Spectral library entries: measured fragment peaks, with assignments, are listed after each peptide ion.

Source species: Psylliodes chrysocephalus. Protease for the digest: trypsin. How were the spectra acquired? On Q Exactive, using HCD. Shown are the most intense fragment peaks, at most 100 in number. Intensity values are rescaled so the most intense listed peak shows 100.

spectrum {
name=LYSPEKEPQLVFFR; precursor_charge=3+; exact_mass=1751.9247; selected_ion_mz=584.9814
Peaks
121.084	3
129.102	27
130.086	5
136.076	100 = imm Y
143.118	3
147.113	16
157.097	8 = int SP-CO
159.092	7
173.129	3
175.119	17 = y1
185.092	11 = int SP
185.165	3 = int LV-CO
186.092	6
187.108	18
187.144	3
191.118	7
197.128	3
199.108	6 = int PE-CO
199.180	10
201.124	12
204.135	8
213.159	5 = int LV
215.103	6
215.138	11
219.113	3
226.119	3 = int PQ
227.103	13 = int PE
227.176	9
228.135	3
229.118	15
233.166	13
240.134	13 = int EK-H2O
243.134	17
244.165	5
249.123	54
249.160	99 = a2
249.189	3
250.122	9
251.102	8 = int YS
258.144	6 = int EK
261.159	9
277.118	79
277.154	36 = b2
288.202	7
291.167	11
296.124	7 = int SPE-H2O
314.135	9 = int SPE
322.189	5 = y2
326.243	5
329.143	6
340.187	6
342.207	11
355.201	10 = int PEK
356.215	6
358.161	15
364.188	10 = b3
390.203	13
426.242	3
439.253	7
442.229	7 = int SPEK
453.764	7 = y7++
463.922	6 = y11+++
466.229	6
469.257	25 = y3
471.245	11
484.242	19 = int PEKE
486.931	3
553.260	13
567.233	3
568.327	21 = y4
571.273	18
575.313	10
575.771	3
582.334	15 = y9++
614.341	3
632.336	42
637.845	3 = y10-H2O++
646.855	3 = y10++
647.354	3 = y10++ M+1
678.338	12
681.411	20 = y5
682.405	6
695.381	29 = y11++
729.886	7 = y12-H2O++
738.896	46 = y12++
760.471	3
762.894	6
771.418	3
779.406	35
820.430	3 = y13++
841.399	3
892.488	35
906.520	81 = y7
908.516	6
953.485	6
955.456	6
1035.566	23 = y8
1163.664	10 = y9
1164.648	6
1292.707	3 = y10
}
Assignment confidence: 99%

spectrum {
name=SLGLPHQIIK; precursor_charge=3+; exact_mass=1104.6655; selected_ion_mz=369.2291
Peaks
84.081	5 = imm K-NH3
86.097	40 = imm L/I
87.056	5
120.081	8
128.107	3
129.102	8 = y1-H2O
130.086	7 = y1-NH3
136.076	6
143.118	32 = int LG-CO
147.113	13 = y1
155.118	1
156.077	2
166.061	2
171.113	6 = int LG
173.128	100 = a2
175.119	2
201.123	11 = b2
207.124	2 = int PH-CO
232.138	3
233.165	2
235.119	11 = int PH
249.160	5
253.130	9
258.145	1 = b3
260.197	3 = y2
266.125	1 = int HQ
309.690	1
319.702	8 = y5++
324.695	1
359.224	2
359.719	2 = y6-NH3++
363.178	6 = int PHQ
407.205	2
424.769	1 = y7++
429.281	2
453.282	7 = y8++
463.266	2
476.258	7 = int LPHQ
484.315	2 = y4-NH3
492.291	2 = int HQII
501.340	4 = y4
533.284	1
589.345	6 = int PHQII
623.338	1
638.399	7 = y5
646.367	3
735.451	16 = y6
759.445	1
}
Assignment confidence: 99%

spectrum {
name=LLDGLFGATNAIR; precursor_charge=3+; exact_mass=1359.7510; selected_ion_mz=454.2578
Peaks
103.055	2
104.053	2
120.073	2
120.081	100 = imm F
129.102	5
130.065	2
136.076	7
143.118	6 = int GL-CO
147.113	5
157.134	2 = int AI-CO
158.092	2 = y1-NH3
159.091	4
171.113	2 = int GL
173.055	1 = int DG
173.129	5
175.119	22 = y1
183.112	2
183.150	1
185.129	1 = int AI
185.165	5
187.144	6
199.161	2
199.181	29 = a2
200.139	1
201.123	6 = int LD-CO
212.103	1
213.159	2
216.098	2 = int TN
220.120	1
222.654	2
227.176	8 = b2
228.136	2
229.094	1
229.117	1 = int LD
233.165	2
249.159	1
255.144	2
258.145	2
262.119	1
267.149	35
267.242	2
268.094	2
271.177	1 = y2-NH3
272.172	13
279.154	2 = y5-NH3++
286.139	21 = int LDG
288.202	6 = y2
295.144	5
295.235	1
322.185	2
337.187	1
341.219	1
342.691	5 = y7-H2O++
353.220	2
359.238	11 = y3
369.223	12
371.230	3 = a4
372.180	1
385.254	2
399.223	10 = b4
399.700	1
404.224	2
405.218	1
407.227	2
414.268	2
416.225	2 = y8-H2O++
425.240	2
435.271	2
444.701	5
456.255	5 = y4-NH3
473.283	24 = y4
484.316	2 = a5
499.297	7
500.292	1
512.307	5 = b5
519.250	8
547.931	4
561.266	7
566.943	22
569.339	5
574.333	21 = y5
575.328	5
577.770	1
596.316	4
603.311	2
613.342	34
621.352	2
632.330	2
633.340	2
645.367	7 = y6
684.382	12 = y7-H2O
685.373	5
702.389	23 = y7
715.851	1
716.400	2 = b7
760.405	8
772.874	2
831.453	10 = y8-H2O
832.443	4
849.452	5 = y8
}
Assignment confidence: 99%

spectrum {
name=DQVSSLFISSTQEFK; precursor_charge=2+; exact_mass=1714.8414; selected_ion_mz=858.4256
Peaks
120.081	18 = imm F
129.066	8
129.102	16 = y1-H2O
130.086	9 = y1-NH3
133.043	6
133.061	18
136.075	10
147.077	8 = int SS-CO
147.113	19 = y1
155.081	6
159.092	6
171.076	4
173.129	6 = int SL-CO
175.071	8 = int SS
175.119	7
183.150	9
185.091	8
187.108	5 = int VS
187.144	10
201.123	8 = int SL
211.144	8
215.139	9
216.097	5 = a2
226.082	6 = b2-H2O
227.065	11 = b2-NH3
228.134	5 = int QV
240.098	6 = int QE-H2O
243.108	7
244.093	100 = b2
244.165	4
258.108	12 = int QE
260.197	17
261.158	5 = int LF
268.166	10
270.144	5
274.103	6
283.142	8
286.176	5
294.181	7 = y2
297.155	5
298.139	7
339.166	5
341.145	10 = int TQE-H2O
343.161	29 = b3
359.154	16 = int TQE
383.192	5
412.181	5 = b4-H2O
423.222	7 = y3
426.202	5
430.194	5 = b4
434.134	12
454.204	8
458.222	5
481.202	8
499.215	4 = b5-H2O
523.251	5
545.341	11
551.280	8 = y4
553.277	4
568.807	6
595.281	5
612.303	11 = b6-H2O
616.403	9
630.308	6 = b6
644.406	7
652.329	10 = y5
686.341	6
739.360	16 = y6
795.477	9
826.394	41 = y7
852.065	7
852.403	6
852.734	5
899.401	6
939.479	33 = y8
979.533	5
1006.483	23
1012.494	4
1015.989	5
1086.547	40 = y9
1094.564	7
1111.504	5
1112.503	6
1199.636	12 = y10
1200.619	5
1222.622	6
1223.625	9
1224.614	11
1225.592	5
1234.587	6
1250.612	5
1251.634	9
1252.622	4
1286.658	16 = y11
1330.609	9
1370.685	16
1373.694	36 = y12
1472.764	8 = y13
1483.750	5
1484.760	6
}
Assignment confidence: 99%

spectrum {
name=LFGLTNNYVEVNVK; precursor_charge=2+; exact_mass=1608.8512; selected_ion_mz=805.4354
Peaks
120.081	48 = imm F
126.055	12
129.103	8 = y1-H2O
130.087	7 = y1-NH3
136.076	5 = imm Y
138.055	8
143.082	4
143.118	9 = int GL-CO
144.066	9
147.113	15 = y1
168.066	4
171.113	5 = int GL
175.119	10
177.102	6 = int FG-CO
186.076	10
186.123	3 = int VN-CO
191.085	7
199.181	37
201.123	4 = int VE-CO
204.087	14
205.097	9 = int FG
214.119	6 = int VN
215.139	6 = int LT
216.098	6 = int TN
219.080	8
227.176	22
229.093	4 = int NN
229.119	3 = int VE
233.165	81 = a2
246.181	11 = y2
254.150	4 = int GLT-H2O
260.106	9
261.160	45 = b2
272.160	7 = int GLT
273.159	4
296.196	12
314.208	20
318.181	100 = b3
330.143	4 = int TNN
338.182	8
343.160	4 = int EVN
343.201	7 = y3-NH3
347.138	14
360.224	35 = y3
392.149	5
401.218	11
403.271	18 = a4
419.229	6 = int FGLT
427.238	4
431.265	4 = b4
437.252	5
442.221	5
459.293	28 = y4
460.223	5
478.177	3
483.213	3
491.233	5
493.202	5 = int TNNY
503.311	5
565.309	10
570.326	3 = y5-H2O
574.781	6
575.275	4
588.336	37 = y5
604.326	4
605.308	5
620.264	3
666.850	4
678.394	19
687.405	33 = y6
698.425	5
719.336	3
743.375	4 = b7-NH3
796.924	3 = precursor-NH3++
823.383	5
850.461	28 = y7
907.463	49
936.466	5
939.537	3
940.034	10
947.490	4 = y8-NH3
964.512	18 = y8
1005.622	6
1006.631	6
1033.501	3
1038.504	39
1061.525	4 = y9-NH3
1078.553	26 = y9
1106.116	10
1149.539	9
1162.579	7 = y10-NH3
1166.563	18
1179.602	42 = y10
1274.744	11
1275.747	14
1292.691	4 = y11
1297.610	7
1332.677	6 = y12-NH3
1349.706	26 = y12
1384.635	33
}
Assignment confidence: 99%

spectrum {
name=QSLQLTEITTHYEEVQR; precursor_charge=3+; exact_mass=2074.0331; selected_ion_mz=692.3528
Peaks
169.134	7
170.092	7
171.076	13
173.129	7 = int SL-CO
175.119	14 = y1
188.103	10 = a2
197.128	12 = int LT-H2O
198.087	17 = b2-H2O
199.071	5 = b2-NH3
200.139	12
201.123	5 = int SL
214.155	4 = int LQ-CO
215.139	7 = int LT
216.098	18 = b2
225.123	4
231.097	13 = int TE
239.112	3 = int TH
242.150	29 = int LQ
246.155	2
266.150	13 = y4++
284.160	4
286.150	2 = y2-NH3
294.144	13
303.177	5 = y2
305.127	2
311.171	16 = b3-H2O
312.154	16 = b3-NH3
325.187	2
326.171	12 = int LTE-H2O
329.182	32 = b3
340.163	2 = int TTH
344.182	9 = int LTE
355.236	2 = int LQL
402.246	10 = y3
412.218	5
437.204	4
439.229	10 = b4-H2O
440.213	30 = b4-NH3
445.228	3 = int TEIT
454.229	2
455.214	4
457.246	4 = b4
472.240	2 = int QLTE
480.729	27 = y7++
508.277	2
531.261	16
531.754	5
532.292	2
540.293	3
552.314	5 = b5-H2O
553.300	7 = b5-NH3
571.285	4
576.958	8
579.313	14
581.778	28 = y9++
614.974	2
617.821	5 = b11-H2O++
629.812	2 = y10-NH3++
638.319	29 = y10++
654.345	5 = b6-NH3
660.333	25 = y5
674.341	4
680.343	11
680.676	17
686.348	100 = precursor-H2O+++
690.341	4
702.840	24 = y11++
744.358	5 = y12-H2O++
744.861	5 = y12-H2O++ M+1
745.354	7
753.365	92 = y12++
753.522	2
764.381	4
782.406	10 = b7-H2O
800.903	10 = y13-H2O++
809.907	68 = y13++
823.394	53 = y6
828.399	2 = b14-H2O++
856.421	7
864.931	9 = y14-H2O++
865.426	38 = y14-NH3++
873.938	20 = y14++
890.458	5
895.478	4
930.480	18 = y15++
960.455	31 = y7
961.474	20
973.999	10 = y16++
978.525	2
996.538	2 = b9-H2O
1061.503	27 = y8
1079.572	5
1097.579	3 = b10-H2O
1157.612	15
1162.548	36 = y9
1197.603	2
1275.638	9 = y10
1276.624	5
1404.661	6
1505.731	7 = y12
}
Assignment confidence: 99%